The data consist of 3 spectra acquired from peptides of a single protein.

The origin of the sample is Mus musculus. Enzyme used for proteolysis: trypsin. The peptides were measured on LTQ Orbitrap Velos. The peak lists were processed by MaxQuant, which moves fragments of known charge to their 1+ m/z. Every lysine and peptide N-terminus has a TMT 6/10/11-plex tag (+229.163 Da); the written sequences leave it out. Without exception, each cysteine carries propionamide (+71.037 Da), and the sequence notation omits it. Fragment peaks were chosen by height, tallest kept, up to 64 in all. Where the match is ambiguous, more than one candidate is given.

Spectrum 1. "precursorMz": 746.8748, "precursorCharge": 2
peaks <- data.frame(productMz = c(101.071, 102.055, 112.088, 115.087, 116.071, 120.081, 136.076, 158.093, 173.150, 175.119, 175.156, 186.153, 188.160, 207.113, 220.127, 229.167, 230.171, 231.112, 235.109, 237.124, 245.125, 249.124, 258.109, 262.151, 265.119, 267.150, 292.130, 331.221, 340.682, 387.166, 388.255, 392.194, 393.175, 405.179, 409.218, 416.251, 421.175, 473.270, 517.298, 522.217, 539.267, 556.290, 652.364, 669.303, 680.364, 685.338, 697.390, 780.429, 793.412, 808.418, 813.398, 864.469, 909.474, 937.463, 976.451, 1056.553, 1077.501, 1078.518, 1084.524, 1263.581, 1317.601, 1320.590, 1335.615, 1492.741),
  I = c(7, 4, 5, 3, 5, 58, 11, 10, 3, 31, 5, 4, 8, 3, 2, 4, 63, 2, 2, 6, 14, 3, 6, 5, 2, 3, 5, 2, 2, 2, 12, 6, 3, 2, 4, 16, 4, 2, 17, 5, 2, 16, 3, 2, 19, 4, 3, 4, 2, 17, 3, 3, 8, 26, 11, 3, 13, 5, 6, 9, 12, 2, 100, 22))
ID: WTYQEFFSR (99%)
Fragment ions: intact tag 230.171, F immonium 120.081, y1 175.119, b5 937.463, precursor 1492.741, b3 680.364, b4 808.418, b2 517.298, b1 416.251, y4 556.290, y2-NH3 245.125, y8 1077.501, a1 388.255, y7 976.451, Y immonium 136.076, y1-NH3 158.093, a5 909.474, Q immonium 101.071, b6 1084.524, QE internal 258.109, y3-NH3 392.194, TY-CO internal 237.124, YQ internal 292.130, R-NH3 immonium 112.088, y2 262.151, TYQE internal 522.217, YQE internal 421.175, y3 409.218, a4 780.429, E immonium 102.055, y5 685.338, TYQ internal 393.175, y6 813.398, a3 652.364, FS-CO internal 207.113, FS internal 235.109, QEF internal 405.179, y4-NH3 539.267, QEF-H2O internal 387.166, TY internal 265.119

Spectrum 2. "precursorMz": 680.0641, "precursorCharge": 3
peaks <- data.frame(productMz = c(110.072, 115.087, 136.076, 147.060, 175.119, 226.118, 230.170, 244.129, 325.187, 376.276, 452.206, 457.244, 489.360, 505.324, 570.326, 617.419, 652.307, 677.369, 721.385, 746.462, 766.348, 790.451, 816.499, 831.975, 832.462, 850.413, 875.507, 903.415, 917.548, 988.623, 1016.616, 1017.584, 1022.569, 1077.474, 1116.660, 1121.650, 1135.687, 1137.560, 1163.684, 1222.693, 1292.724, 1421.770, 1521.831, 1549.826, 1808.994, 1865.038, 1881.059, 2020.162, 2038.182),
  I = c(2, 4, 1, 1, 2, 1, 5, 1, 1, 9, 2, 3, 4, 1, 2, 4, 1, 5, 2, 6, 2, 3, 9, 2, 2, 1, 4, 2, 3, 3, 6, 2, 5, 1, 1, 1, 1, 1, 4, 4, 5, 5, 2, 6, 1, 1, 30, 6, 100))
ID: NKDTVFEEQIK (99%)
Fragment ions: precursor 2038.182, y1 376.276, b3 816.499, b9 1549.826, b5 1016.616, y4 746.462, intact tag 230.170, b8 1421.770, b7 1292.724, y6 1022.569, y3 617.419, b6 1163.684, y2 489.360, y5 875.507, y8 1222.693, b4 917.548, a5 988.623, a9 1521.831, y7 1121.650, a6 1135.687

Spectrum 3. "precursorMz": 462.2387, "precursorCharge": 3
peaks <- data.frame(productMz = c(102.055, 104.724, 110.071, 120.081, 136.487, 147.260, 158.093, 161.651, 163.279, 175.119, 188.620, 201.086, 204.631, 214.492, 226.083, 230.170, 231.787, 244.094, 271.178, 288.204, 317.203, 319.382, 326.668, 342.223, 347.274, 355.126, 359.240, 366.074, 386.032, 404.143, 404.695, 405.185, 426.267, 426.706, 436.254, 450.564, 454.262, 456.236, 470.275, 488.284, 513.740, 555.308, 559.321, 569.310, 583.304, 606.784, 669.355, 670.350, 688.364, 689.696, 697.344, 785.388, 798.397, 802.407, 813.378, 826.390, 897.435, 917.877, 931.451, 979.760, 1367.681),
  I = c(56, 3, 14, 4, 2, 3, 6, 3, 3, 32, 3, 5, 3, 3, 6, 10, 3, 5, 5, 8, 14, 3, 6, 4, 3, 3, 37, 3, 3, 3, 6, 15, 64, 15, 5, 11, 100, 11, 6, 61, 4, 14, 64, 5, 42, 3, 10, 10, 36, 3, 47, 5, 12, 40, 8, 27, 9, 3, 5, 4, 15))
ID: SHENEAEALR (99%)
Fragment ions: b2 454.262, a2 426.267, y5 559.321, y4 488.284, E immonium 102.055, b4 697.344, b3 583.304, y7 802.407, y3 359.240, y6 688.364, y1 175.119, b5 826.390, b5-NH3++ 405.185, b1 317.203, H immonium 110.071, a3 555.308, a5 798.397, precursor-H2O+++ 456.236, y6-H2O 670.350, intact tag 230.170, a4 669.355, b6 897.435, y2 288.204, EN-H2O internal 226.083, y1-NH3 158.093, b5-H2O++ 404.695, y4-H2O 470.275, b2-H2O 436.254, y7-NH3 785.388, y8 931.451, y2-NH3 271.178, EN internal 244.094, EA internal 201.086, b7++ 513.740

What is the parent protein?
Unconventional myosin-Va (Myo5a, Q99104).